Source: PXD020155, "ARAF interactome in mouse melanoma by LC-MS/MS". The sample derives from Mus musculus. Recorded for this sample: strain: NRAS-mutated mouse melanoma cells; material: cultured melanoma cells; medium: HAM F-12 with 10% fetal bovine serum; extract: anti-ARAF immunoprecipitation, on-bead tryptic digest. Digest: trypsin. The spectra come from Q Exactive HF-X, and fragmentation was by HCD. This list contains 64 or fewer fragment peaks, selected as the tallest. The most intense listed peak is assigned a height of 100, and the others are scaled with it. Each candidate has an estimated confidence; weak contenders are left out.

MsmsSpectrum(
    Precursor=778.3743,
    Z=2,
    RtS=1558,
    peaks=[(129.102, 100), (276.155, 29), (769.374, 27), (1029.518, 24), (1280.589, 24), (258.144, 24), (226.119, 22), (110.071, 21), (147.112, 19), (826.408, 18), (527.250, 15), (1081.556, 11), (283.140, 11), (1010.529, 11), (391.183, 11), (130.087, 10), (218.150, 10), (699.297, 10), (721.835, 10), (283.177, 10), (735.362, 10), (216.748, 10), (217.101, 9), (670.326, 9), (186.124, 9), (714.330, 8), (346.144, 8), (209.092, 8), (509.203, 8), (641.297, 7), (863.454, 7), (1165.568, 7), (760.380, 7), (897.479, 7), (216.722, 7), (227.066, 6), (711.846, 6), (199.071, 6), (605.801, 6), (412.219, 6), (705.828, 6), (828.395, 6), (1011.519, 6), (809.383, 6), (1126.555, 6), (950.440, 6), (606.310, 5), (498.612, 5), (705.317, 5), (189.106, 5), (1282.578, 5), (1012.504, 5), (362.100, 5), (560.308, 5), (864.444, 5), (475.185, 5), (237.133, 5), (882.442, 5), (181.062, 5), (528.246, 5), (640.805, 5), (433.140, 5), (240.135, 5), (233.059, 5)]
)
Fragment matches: 147.11 y1 +K | 276.16 y2 +E | 391.18 y3 +D | 606.31 y5 +SK | 863.45 y7 +TR | 1010.53 y8 +F | 1081.56 y9 +A | 605.80 y10²⁺ +E | 670.33 y11²⁺ +E | 721.84 y12²⁺ +C | 217.10 b2 +IC | 346.14 b3 +E | 475.19 b4 +E | 950.44 b8 | 1165.57 b10 +SK | 1280.59 b11 +D | 640.81 b11²⁺ | 705.32 b12²⁺ +E | 129.10 y1-H2O | 130.09 y1-NH3 | 258.14 y2-H2O | 189.11 a2 | 769.37 parent-H2O²⁺ | 362.10 int. CEE | 433.14 int. CEEA
Potential peptides:
  ICEEAFTRSKDEK (secure)
Mods: none | Elemental formula: C65H106N18O24S | Calculated mass: 1554.7348 Da | Mass error: -0.5 ppm | Backbone bonds with an ion: 10 of 12 | Source protein: 2-oxoglutarate dehydrogenase complex component E1 (Ogdh, Q60597) | Protein positions: 565-577 | Protein's organism: Mus musculus | Order taken from the database: T7-R8, S9-K10